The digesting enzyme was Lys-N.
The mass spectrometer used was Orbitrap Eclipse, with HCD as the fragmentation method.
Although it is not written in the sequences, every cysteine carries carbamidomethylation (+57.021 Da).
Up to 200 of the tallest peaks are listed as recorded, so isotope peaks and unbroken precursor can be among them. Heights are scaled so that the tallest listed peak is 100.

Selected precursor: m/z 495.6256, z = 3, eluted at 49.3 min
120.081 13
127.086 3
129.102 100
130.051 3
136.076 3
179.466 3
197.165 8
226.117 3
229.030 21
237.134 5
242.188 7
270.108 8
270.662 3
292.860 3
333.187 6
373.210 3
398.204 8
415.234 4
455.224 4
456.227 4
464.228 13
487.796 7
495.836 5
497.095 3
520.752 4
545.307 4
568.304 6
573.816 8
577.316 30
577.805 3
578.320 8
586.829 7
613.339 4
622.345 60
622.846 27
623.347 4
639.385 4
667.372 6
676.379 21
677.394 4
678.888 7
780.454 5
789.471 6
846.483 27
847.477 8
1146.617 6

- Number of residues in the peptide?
  It contains 14 residues.

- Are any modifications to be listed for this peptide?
  No modifications to list.

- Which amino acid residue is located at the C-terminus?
  Alanine (A)

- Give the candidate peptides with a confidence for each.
  KLPGDKGLVLMSRA
Probability: 0.99

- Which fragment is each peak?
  [(333.187, "y3"), (464.228, "y4"), (577.316, "y5"), (676.379, "y6"), (789.471, "y7"), (846.483, "y8"), (487.796, "y9 2+"), (545.307, "y10 2+"), (1146.617, "y11"), (573.816, "y11 2+"), (622.345, "y12 2+"), (678.888, "y13 2+"), (242.188, "b2"), (639.385, "b6"), (415.234, "y8-NH3 2+"), (613.339, "y12-H2O 2+"), (270.108, "internal PGD"), (398.204, "internal PGDK"), (455.224, "internal PGDKG"), (568.304, "internal PGDKGL"), (578.320, "y5 13C"), (622.846, "y12 2+ 13C"), (623.347, "y12 2+ 13C2")]